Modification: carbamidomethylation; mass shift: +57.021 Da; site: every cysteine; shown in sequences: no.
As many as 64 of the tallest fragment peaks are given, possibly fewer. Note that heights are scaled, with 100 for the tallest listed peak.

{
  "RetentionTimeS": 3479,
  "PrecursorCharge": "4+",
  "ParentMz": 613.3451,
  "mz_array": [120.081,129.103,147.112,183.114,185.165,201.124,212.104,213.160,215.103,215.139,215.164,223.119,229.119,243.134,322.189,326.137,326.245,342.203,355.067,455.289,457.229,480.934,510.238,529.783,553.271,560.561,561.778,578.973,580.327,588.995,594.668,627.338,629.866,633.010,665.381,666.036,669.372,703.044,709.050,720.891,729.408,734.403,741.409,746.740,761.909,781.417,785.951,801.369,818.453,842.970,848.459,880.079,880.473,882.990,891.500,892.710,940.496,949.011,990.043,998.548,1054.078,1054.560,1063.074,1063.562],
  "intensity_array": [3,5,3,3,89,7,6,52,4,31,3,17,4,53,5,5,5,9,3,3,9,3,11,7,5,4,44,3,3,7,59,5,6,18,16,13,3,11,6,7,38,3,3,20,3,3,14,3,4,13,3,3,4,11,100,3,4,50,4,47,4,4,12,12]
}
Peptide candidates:
1) LVLEVDPNIQAVRTQEKEQIK [99%]
Explained intensity: 80%; From protein: Keratin, type II cytoskeletal 8 (KRT8, P05787); Residues: 76-96; Precursor neutral mass: 2449.351 Da; Stretches of unproven order: L1-V2, R13-I20
Explained peaks: [(129.103, "y1-H2O"), (147.112, "y1"), (185.165, "a2"), (201.124, "internal EV-CO"), (212.104, "internal PN"), (213.160, "b2"), (215.103, "internal VD"), (215.139, "internal LE-CO"), (229.119, "internal EV"), (243.134, "internal LE"), (326.245, "b3"), (342.203, "internal VLE"), (455.289, "b4"), (457.229, "internal LEVD"), (580.327, "y9++"), (594.668, "y15+++"), (629.866, "y10++"), (633.010, "y16+++"), (665.381, "y11++"), (666.036, "y17+++"), (709.050, "y18+++"), (720.891, "y12-NH3++"), (729.408, "y12++"), (746.740, "y19+++"), (785.951, "y13++"), (842.970, "y14++"), (880.473, "b8"), (882.990, "y15-NH3++"), (891.500, "y15++"), (940.496, "y16-NH3++"), (949.011, "y16++"), (990.043, "y17-NH3++"), (998.548, "y17++"), (1054.560, "y18-NH3++"), (1063.074, "y18++")]

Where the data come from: The specimen is from Homo sapiens. Experimental condition: genotype: wild type. The workflow contained no protease digestion step. Tandem mass spectra were obtained on Orbitrap Exploris 480.